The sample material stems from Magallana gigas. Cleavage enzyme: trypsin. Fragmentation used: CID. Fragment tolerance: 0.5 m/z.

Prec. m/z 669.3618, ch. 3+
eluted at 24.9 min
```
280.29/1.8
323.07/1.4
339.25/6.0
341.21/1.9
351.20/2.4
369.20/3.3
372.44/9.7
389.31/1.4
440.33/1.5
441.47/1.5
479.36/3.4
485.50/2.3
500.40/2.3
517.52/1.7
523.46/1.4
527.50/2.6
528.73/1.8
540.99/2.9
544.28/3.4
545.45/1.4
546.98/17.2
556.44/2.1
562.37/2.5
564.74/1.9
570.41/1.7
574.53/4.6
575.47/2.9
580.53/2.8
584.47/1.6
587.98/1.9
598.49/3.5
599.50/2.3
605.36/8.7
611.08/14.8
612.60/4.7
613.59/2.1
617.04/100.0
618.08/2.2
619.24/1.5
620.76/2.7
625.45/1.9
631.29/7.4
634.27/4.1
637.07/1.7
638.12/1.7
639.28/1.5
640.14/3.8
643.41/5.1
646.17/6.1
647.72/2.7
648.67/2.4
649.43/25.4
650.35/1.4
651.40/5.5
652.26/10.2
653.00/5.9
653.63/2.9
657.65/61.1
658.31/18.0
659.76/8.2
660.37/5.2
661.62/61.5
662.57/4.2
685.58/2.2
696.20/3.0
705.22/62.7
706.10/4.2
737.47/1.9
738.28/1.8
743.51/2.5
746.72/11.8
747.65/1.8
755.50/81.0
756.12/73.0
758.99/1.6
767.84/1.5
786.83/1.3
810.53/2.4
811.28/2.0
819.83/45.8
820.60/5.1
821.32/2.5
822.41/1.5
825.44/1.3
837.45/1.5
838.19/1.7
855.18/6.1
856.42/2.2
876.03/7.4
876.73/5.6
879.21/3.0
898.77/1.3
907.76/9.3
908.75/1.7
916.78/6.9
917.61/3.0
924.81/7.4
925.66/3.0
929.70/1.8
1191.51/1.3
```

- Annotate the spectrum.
  y4 500.40 | y6 743.51 | y6++ 372.44 | y12++ 661.62 | y13++ 705.22 | y14++ 755.50 | y15++ 819.83 | y15+++ 546.98 | y16++ 876.03 | y17+++ 617.04 | b4 369.20 | b6 598.49 | b7 685.58 | y12-H2O++ 652.26 | b4-H2O 351.20 | b5-H2O 479.36 | b18-H2O++ 907.76 | y14-H2O++ or y14-NH3++ 746.72

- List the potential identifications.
  ASPIKTSPPASPESRPVER
Certainty: high, 99%